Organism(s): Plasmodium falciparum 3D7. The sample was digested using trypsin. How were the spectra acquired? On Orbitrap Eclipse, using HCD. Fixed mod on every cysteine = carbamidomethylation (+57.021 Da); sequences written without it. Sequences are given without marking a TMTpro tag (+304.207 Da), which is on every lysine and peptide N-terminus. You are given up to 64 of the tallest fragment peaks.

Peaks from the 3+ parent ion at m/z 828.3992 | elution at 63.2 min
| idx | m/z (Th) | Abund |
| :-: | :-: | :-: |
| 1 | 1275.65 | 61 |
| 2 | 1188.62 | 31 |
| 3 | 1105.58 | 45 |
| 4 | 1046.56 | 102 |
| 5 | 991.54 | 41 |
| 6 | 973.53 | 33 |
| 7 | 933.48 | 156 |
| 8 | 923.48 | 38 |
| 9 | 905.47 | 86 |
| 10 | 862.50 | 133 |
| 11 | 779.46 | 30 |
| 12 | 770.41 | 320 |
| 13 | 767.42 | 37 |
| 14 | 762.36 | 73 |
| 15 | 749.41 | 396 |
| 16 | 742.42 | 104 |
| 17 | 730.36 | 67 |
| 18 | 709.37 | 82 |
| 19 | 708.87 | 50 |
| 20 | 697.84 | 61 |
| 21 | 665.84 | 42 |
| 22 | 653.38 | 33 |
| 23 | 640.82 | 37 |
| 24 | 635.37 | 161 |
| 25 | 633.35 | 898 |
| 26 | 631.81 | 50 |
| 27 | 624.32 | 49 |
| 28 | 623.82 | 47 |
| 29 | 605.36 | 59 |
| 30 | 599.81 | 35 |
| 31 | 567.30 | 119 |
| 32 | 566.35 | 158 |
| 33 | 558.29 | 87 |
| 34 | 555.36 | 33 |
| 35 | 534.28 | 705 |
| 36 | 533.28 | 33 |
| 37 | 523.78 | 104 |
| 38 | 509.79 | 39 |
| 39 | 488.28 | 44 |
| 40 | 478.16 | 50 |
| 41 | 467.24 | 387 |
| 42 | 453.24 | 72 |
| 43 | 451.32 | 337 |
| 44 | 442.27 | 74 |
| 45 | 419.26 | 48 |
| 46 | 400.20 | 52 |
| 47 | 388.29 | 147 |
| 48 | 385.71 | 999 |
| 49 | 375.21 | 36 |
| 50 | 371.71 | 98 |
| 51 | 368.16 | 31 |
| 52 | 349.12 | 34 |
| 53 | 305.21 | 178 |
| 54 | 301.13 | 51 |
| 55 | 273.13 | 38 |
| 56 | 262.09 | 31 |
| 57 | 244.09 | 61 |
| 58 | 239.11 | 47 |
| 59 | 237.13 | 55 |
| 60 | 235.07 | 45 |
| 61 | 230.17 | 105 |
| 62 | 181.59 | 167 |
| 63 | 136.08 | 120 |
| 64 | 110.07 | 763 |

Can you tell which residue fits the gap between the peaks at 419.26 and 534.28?
The spacing of 115.02 matches aspartate (D), whose residue mass is 115.03.

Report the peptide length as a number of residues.
15 residues in total.

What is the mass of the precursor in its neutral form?
In daltons, 2482.176, from (m/z − 1.00728) × 3.

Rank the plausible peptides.
1) NDVHYISM[+15.9949]NEINS[+79.9663]DK | near certain, 99%

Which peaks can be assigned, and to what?
110.07  imm H
136.08  imm Y
235.07  internal SM[+15.9949]
237.13  internal VH
244.09  internal NE
262.09  internal M[+15.9949]N
273.13  internal HY-CO
301.13  internal HY
305.21  intact tag
349.12  internal SM[+15.9949]N
375.21  y4-H3PO4 2+
385.71  b4 2+
400.20  internal VHY
419.26  b1
451.32  y1
467.24  b5 2+
478.16  internal SM[+15.9949]NE
523.78  b6 2+
534.28  b2
558.29  b7-H2O 2+
566.35  y2
567.30  b7 2+
605.36  a3
631.81  b8-H2O 2+
633.35  b3
635.37  y3-H3PO4
640.82  b8 2+
697.84  b9 2+
742.42  a4
749.41  y4-H3PO4
762.36  b10 2+
770.41  b4
862.50  y5-H3PO4
905.47  a5
933.48  b5
991.54  y6-H3PO4
1046.56  b6
1105.58  y7-H3PO4

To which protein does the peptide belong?
Serine/threonine-protein phosphatase (PF3D7_1018200, C6S3C9), residues 1883 to 1897.

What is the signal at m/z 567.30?
m/z 567.30 is identified as b7 2+, representing the first 7 residues (NDVHYIS), charge 2+.

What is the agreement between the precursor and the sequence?
+2.5 ppm, based on a calculated m/z of 828.3972.

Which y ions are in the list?
y1 and y2.